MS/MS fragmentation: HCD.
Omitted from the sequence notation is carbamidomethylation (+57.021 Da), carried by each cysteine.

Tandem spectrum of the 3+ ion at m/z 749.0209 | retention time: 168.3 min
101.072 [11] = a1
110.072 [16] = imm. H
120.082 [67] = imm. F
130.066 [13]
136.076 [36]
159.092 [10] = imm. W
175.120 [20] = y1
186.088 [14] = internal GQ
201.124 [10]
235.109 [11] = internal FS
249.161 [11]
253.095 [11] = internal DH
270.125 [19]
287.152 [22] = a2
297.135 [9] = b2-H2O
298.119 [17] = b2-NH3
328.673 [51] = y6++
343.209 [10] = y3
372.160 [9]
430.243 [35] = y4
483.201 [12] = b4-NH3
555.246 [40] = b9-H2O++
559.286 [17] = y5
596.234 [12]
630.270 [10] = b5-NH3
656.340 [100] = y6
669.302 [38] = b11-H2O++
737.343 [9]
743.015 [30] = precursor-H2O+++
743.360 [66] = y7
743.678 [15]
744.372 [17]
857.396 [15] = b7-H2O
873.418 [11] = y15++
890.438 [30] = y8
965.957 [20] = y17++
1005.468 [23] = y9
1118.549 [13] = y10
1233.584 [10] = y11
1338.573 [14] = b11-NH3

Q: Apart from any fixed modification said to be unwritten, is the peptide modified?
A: No, there is none to report.

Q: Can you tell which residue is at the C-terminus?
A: The residue is arginine (R).

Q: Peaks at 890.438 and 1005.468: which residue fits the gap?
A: The two peaks differ by 115.030; this matches aspartate (D), residue mass 115.027.

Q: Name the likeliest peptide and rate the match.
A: QWGQFIDHDLDFSPESPAR (confidence 99%)

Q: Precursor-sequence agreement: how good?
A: Theoretical m/z 749.0151; mass error +7.7 ppm.

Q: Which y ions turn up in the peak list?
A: y1, y3, y4, y5, y6, y7, y8, y9, y10, y11, y15 and y17.

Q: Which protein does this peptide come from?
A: Eosinophil peroxidase (EPX, P11678), residues 226 to 244.